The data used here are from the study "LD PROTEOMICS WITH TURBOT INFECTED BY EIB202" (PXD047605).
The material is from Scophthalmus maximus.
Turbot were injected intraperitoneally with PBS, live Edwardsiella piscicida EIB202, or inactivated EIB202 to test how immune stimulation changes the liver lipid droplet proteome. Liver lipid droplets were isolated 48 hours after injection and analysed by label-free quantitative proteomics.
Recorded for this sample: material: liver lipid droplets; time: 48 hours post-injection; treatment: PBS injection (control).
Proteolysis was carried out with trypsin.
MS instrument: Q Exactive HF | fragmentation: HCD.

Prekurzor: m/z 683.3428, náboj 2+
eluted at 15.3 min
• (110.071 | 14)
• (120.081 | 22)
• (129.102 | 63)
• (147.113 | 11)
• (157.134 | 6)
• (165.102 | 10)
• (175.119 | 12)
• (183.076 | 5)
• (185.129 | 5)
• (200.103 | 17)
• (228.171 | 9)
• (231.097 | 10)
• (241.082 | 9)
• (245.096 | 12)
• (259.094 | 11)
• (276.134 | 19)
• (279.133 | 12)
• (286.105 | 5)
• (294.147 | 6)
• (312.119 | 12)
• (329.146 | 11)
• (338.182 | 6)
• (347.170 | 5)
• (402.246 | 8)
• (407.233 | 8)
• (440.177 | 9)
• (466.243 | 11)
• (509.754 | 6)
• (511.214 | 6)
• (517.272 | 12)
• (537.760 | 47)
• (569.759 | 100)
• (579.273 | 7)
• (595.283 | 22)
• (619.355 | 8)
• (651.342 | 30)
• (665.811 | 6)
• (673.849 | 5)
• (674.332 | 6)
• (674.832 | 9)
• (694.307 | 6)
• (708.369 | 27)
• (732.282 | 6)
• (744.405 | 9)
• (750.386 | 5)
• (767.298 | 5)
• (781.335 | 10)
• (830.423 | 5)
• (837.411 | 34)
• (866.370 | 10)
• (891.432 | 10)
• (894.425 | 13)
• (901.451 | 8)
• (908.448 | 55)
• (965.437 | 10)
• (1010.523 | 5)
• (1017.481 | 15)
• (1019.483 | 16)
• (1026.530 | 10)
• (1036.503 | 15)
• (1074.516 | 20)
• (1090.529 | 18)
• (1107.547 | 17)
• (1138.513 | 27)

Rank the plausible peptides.
1. KVPM[Oxidation]LSDGDLM[Oxidation]K: very strong, 99%

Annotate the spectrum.
569.759  y10 2+
129.102  y1-H2O
537.760  y10-CH4SO 2+
651.342  p-CH4SO 2+
1138.513  y10
1074.516  y10-CH4SO
894.425  y8
147.113  y1
781.335  y7
228.171  b2
674.832  p-NH3 2+
407.233  y3
674.332  p-H2O 2+
694.307  y6
294.147  y2
830.423  y8-CH4SO
Likely also present: EEAQAEIEQYR, charge 2, m/z 683.32; its peaks: y1 175.119, b2 259.094, y2 338.182, y3 466.243, y4 595.283, y5 708.369, y6 837.411, y7 908.448, y8 1036.503, y9 1107.547